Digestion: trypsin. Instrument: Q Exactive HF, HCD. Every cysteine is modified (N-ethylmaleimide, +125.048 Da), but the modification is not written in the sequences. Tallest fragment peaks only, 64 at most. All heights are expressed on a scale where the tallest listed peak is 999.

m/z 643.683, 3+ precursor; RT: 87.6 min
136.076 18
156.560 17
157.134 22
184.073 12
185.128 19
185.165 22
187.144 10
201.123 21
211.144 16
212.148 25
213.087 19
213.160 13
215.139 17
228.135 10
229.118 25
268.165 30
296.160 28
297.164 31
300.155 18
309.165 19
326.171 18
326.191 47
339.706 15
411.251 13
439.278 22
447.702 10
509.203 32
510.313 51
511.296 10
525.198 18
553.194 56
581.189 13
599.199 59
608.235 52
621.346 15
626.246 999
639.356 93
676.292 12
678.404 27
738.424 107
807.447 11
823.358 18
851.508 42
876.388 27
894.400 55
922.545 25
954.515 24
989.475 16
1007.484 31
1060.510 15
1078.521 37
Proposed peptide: GPGTSFEFALAIVEALNGK(+8.01) 90%
Chemical formula: C82[13C]6H137N19[15N]2O27; Matched intensity: 29%; Precursor neutral mass: 1928.027 Da; Order not shown by the fragments: G1-E7, G18-K19
Peak assignments: 212.148 y2, 326.191 y3, 439.278 y4, 510.313 y5, 639.356 y6, 738.424 y7, 851.508 y8, 922.545 y9, 676.292 b7, 823.358 b8, 894.400 b9, 1007.484 b10, 1078.521 b11, 309.165 y3-NH3, 621.346 y6-H2O, 876.388 b9-H2O, 989.475 b10-H2O, 1060.510 b11-H2O, 300.155 internal VEA